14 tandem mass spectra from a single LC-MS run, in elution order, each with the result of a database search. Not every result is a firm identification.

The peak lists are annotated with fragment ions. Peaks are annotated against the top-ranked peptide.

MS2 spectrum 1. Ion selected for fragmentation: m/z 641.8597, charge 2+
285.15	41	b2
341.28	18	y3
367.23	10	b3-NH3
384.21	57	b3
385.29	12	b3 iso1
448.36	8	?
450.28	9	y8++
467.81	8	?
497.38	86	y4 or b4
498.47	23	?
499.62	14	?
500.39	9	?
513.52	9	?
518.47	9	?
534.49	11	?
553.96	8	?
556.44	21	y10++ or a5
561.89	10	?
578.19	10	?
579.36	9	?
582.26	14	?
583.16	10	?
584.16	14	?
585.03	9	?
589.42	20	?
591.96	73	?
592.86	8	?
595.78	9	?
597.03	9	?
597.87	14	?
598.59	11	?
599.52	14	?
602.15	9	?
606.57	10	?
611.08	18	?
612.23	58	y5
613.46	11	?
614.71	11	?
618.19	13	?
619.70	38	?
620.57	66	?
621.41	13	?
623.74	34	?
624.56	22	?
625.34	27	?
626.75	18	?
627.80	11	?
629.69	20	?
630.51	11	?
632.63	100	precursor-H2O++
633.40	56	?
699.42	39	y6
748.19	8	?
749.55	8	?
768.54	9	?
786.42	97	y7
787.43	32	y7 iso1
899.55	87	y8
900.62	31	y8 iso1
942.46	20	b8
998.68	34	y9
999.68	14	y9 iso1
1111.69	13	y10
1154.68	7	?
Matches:
1) [+43.0058]-QIVISSDRPPK	90%

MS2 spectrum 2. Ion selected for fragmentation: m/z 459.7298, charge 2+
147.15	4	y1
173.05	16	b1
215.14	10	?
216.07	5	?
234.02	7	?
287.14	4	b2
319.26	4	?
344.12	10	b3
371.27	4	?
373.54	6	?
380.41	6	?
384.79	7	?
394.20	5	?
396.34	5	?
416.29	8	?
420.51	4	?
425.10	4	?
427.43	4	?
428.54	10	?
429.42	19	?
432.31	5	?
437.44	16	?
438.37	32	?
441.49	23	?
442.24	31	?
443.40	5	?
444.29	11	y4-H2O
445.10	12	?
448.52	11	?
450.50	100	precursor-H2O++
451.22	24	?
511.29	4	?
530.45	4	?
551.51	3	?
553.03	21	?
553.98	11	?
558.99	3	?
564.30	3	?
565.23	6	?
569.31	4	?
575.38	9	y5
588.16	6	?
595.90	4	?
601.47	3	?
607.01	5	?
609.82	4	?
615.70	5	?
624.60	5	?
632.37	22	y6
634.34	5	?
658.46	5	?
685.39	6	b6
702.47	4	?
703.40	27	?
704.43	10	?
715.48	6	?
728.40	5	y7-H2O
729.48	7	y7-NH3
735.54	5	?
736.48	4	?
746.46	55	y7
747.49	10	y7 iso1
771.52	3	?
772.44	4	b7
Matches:
1) [+43.0058]-ENGIDLSK	90%

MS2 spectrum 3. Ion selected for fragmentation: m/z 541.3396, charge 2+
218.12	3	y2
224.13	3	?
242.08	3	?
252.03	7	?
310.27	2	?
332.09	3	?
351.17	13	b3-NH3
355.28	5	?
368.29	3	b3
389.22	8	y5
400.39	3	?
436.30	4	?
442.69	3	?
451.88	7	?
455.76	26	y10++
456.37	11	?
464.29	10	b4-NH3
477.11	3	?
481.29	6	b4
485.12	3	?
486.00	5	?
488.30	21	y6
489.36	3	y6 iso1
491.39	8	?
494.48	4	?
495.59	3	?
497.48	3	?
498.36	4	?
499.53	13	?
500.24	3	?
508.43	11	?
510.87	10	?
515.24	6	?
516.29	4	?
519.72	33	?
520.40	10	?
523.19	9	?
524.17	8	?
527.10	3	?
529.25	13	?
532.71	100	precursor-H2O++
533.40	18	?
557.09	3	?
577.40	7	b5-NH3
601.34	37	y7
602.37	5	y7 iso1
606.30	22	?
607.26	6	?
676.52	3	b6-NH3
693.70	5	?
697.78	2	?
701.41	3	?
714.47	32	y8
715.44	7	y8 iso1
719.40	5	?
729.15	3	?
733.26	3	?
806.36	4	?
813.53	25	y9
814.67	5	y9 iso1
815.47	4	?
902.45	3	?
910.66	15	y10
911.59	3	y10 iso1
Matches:
1) [+43.0058]-KPVILVGGGAK	75%
2) K[+43.0058]PVILVGGGAK	15%
Localization is not certain.

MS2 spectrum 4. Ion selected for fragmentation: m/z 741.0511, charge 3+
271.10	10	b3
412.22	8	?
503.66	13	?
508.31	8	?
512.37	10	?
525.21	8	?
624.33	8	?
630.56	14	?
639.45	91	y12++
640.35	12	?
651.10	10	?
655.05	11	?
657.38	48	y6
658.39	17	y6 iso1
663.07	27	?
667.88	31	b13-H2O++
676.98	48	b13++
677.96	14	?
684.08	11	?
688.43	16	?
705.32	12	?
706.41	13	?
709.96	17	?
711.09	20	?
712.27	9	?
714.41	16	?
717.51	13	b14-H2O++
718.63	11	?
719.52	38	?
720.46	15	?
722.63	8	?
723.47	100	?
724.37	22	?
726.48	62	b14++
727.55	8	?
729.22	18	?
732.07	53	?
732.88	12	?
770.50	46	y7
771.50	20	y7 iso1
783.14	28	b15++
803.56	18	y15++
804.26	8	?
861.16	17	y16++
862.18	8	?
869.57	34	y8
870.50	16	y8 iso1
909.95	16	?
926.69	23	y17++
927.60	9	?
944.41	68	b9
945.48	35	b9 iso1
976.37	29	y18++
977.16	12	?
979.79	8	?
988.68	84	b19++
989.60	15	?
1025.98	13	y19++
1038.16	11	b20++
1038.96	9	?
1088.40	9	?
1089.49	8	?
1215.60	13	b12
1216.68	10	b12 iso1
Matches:
1) [+57.0215]-GGVVMDGRDIGTHVLPNAEVK	60%

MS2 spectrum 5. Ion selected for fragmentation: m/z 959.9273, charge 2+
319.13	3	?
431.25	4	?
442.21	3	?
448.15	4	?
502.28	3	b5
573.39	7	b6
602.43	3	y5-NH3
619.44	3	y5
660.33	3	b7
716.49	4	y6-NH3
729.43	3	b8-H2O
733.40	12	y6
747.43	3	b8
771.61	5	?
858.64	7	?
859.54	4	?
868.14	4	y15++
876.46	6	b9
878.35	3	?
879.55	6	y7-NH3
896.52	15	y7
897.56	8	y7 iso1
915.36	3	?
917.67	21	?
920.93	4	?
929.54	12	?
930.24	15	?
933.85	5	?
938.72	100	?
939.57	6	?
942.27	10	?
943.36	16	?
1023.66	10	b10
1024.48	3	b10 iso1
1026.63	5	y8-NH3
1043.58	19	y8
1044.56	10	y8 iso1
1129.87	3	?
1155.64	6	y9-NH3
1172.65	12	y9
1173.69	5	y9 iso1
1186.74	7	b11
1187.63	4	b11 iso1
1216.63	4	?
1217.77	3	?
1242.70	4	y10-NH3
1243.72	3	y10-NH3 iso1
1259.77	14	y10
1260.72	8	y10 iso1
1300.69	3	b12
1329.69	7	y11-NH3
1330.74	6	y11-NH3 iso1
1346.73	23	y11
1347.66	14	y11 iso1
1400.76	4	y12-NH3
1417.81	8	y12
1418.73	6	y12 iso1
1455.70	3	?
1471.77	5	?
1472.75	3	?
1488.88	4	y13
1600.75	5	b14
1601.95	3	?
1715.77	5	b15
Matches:
1) LAMDAASSEFYNK[+43.0058]EDGK	90%

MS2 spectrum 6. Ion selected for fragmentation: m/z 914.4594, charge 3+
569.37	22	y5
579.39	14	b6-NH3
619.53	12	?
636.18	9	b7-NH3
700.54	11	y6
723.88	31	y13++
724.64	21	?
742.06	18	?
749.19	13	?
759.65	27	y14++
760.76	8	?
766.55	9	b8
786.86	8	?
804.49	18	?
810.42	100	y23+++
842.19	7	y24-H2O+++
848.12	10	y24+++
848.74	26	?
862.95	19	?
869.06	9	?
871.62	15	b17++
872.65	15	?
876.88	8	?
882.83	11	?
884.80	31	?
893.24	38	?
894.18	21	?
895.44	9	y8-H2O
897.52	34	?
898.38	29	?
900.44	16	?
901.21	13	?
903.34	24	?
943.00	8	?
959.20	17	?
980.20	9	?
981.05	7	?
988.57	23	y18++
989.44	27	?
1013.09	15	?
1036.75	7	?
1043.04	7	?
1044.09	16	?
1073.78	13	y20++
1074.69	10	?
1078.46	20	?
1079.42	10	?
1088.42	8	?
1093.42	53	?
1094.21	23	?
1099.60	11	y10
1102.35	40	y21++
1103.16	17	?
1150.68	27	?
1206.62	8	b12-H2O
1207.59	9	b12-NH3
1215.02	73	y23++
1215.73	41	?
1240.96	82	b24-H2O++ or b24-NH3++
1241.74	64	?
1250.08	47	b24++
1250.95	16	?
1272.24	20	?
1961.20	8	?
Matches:
1) QANPQGGISNQEAPIHVSNVMPLDPK	90%

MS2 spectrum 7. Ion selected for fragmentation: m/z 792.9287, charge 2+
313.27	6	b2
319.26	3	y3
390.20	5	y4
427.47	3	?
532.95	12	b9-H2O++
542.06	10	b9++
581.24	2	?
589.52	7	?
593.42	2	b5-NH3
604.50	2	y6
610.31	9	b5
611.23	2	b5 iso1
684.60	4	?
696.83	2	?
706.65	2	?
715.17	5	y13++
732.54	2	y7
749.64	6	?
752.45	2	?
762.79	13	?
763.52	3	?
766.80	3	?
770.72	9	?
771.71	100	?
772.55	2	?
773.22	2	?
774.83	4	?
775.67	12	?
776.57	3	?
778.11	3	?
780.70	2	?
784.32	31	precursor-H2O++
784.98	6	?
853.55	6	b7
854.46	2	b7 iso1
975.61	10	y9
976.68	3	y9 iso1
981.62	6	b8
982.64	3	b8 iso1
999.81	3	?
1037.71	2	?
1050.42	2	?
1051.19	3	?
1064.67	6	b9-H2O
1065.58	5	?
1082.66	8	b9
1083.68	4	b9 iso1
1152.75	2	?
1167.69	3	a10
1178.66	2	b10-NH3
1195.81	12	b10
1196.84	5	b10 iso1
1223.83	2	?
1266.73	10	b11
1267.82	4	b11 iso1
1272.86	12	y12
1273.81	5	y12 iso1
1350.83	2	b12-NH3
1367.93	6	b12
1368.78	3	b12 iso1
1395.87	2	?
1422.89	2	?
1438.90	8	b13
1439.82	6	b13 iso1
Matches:
1) [+43.0058]-LRPAEGWQTIATAK	80%

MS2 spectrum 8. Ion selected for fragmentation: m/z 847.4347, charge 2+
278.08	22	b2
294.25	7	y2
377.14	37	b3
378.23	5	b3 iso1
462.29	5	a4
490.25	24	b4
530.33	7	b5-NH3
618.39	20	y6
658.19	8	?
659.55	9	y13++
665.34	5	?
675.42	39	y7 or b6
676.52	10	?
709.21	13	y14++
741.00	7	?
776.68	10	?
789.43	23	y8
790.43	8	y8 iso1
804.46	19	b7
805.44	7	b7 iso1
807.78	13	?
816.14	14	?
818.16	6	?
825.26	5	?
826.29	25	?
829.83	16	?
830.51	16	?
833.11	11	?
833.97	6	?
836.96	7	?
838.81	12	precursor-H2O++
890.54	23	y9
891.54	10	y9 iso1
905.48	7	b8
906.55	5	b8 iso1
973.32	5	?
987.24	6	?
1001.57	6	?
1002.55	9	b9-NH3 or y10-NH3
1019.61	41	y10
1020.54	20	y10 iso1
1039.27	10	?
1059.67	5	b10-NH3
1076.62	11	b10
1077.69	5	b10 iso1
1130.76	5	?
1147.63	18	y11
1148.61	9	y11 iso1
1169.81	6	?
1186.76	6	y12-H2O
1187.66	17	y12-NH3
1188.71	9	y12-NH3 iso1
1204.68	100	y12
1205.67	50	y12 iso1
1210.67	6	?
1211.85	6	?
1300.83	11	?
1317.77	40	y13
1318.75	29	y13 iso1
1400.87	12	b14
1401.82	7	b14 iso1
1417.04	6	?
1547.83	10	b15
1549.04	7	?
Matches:
1) [+57.0215]-YGVIGQETNGPGGLFK	70%

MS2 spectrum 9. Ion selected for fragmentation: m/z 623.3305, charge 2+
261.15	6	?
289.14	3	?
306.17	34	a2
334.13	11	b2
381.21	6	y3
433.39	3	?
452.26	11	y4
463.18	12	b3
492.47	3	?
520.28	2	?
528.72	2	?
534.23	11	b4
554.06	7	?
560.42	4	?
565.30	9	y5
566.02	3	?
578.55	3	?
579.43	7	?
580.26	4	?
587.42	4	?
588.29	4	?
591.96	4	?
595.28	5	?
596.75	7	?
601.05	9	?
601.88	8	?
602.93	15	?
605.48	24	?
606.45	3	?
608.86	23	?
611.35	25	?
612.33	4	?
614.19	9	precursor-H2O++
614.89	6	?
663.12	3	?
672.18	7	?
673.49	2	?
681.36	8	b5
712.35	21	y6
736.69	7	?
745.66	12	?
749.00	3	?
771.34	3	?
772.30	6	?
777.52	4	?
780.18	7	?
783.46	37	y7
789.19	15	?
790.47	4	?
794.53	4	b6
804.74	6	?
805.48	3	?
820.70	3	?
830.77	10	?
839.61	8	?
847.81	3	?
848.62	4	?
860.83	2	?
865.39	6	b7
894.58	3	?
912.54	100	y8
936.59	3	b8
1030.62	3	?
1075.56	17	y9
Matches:
1) [+57.0215]-LYEAFLAAYK	80%

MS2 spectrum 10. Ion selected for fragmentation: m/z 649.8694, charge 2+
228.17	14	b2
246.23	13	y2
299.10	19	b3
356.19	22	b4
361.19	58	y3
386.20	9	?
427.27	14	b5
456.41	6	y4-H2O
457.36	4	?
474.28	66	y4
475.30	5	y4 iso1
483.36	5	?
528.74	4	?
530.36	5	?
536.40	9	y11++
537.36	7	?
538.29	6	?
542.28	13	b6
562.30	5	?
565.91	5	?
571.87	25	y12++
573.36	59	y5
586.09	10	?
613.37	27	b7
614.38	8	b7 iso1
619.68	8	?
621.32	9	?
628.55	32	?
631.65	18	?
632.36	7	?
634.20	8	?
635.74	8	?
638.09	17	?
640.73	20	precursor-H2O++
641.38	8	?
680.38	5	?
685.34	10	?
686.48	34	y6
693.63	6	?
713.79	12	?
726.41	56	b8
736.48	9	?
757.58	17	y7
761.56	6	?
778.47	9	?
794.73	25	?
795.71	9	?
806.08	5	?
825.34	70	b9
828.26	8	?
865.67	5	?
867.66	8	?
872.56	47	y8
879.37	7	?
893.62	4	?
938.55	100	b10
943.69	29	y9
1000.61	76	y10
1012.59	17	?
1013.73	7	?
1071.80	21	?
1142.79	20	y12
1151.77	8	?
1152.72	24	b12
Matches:
1) [+43.0058]-IAAGADAIVLDVK	90%

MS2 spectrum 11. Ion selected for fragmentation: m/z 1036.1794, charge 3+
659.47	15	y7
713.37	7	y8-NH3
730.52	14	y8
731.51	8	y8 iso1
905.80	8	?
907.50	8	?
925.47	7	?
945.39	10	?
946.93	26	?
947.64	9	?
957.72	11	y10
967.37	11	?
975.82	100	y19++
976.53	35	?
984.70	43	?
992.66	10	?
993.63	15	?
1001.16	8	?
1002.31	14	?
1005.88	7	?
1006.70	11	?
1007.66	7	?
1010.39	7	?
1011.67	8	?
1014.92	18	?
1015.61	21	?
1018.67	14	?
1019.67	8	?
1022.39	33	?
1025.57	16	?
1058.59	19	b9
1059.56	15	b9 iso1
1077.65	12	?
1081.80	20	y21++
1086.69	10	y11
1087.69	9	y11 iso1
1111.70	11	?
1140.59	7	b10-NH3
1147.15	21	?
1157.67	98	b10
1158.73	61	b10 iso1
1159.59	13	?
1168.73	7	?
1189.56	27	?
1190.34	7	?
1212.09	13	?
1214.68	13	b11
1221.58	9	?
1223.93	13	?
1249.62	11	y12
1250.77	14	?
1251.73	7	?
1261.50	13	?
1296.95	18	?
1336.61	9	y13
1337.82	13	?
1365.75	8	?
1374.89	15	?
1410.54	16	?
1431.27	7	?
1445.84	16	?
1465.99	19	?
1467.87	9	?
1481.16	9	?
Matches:
1) [+43.0058]-IGDGQQRFIVGPC[+57.0215]AVESYEQVAEVAAAAK	30%

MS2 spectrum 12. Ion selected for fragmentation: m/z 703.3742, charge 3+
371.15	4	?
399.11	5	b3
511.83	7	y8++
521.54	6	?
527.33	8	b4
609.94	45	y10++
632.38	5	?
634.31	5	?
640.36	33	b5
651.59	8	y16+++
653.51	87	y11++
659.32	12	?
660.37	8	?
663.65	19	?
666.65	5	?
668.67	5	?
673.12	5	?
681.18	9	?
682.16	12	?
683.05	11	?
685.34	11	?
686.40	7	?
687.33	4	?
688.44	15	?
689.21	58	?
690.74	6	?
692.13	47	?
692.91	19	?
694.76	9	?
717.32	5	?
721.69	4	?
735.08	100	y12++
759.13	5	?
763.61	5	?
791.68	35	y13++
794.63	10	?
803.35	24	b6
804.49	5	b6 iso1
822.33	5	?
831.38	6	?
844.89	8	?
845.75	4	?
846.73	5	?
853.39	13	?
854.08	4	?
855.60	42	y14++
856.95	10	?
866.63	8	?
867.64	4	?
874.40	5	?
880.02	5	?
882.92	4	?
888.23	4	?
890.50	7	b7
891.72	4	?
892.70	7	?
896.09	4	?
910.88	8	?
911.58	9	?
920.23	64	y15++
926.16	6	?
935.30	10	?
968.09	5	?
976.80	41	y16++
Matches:
1) [+43.0058]-LIEQLYSPVRFEESINK	85%

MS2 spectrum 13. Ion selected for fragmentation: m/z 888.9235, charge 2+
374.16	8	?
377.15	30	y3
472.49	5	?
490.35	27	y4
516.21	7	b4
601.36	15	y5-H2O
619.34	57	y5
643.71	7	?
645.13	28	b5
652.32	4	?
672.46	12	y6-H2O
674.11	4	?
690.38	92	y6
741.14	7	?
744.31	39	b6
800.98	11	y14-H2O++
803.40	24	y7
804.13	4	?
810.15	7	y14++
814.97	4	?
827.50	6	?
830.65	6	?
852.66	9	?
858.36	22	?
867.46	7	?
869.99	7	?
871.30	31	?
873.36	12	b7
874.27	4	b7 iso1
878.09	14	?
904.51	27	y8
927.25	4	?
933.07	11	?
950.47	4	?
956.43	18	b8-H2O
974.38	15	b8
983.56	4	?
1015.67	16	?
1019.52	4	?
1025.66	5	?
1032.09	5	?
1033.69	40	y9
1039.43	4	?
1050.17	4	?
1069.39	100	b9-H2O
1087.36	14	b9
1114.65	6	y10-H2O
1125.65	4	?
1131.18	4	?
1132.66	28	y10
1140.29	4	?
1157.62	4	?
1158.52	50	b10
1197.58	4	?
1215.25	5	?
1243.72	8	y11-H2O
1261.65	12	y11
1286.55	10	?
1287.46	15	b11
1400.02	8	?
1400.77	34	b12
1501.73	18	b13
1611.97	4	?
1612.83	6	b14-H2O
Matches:
1) [+43.0058]-DIDEEVETLAELTEK	90%

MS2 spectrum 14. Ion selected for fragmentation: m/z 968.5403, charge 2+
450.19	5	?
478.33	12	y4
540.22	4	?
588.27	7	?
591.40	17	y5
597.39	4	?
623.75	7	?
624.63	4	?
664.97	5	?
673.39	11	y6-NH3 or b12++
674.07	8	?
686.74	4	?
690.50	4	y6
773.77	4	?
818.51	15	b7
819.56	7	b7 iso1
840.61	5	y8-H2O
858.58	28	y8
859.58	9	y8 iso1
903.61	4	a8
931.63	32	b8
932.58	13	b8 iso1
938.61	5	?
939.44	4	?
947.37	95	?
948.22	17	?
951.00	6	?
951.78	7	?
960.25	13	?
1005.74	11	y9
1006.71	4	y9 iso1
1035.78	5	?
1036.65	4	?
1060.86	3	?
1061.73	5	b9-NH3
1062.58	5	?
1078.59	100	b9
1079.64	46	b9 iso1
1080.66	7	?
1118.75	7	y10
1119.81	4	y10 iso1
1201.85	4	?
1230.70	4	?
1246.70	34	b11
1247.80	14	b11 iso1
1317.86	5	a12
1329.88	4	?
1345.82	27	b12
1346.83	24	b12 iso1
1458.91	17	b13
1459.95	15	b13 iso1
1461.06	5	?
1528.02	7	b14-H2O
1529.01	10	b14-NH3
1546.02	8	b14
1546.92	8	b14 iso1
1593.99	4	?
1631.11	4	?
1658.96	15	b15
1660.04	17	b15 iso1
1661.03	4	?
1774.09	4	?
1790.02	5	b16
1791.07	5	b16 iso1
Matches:
1) [+43.0058]-GIIGYRDIFPAVLSLMK	70%

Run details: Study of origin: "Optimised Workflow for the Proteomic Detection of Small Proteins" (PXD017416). The biological material was derived from Bacillus subtilis subsp. subtilis str. 168. Conditions of this sample: strain: 168 trp+; material: cells; extract: Lys-C digest; method: LTQ Orbitrap Elite, CID. Method used for fragmentation: CID. Expect fragment mass errors of up to 0.5 m/z.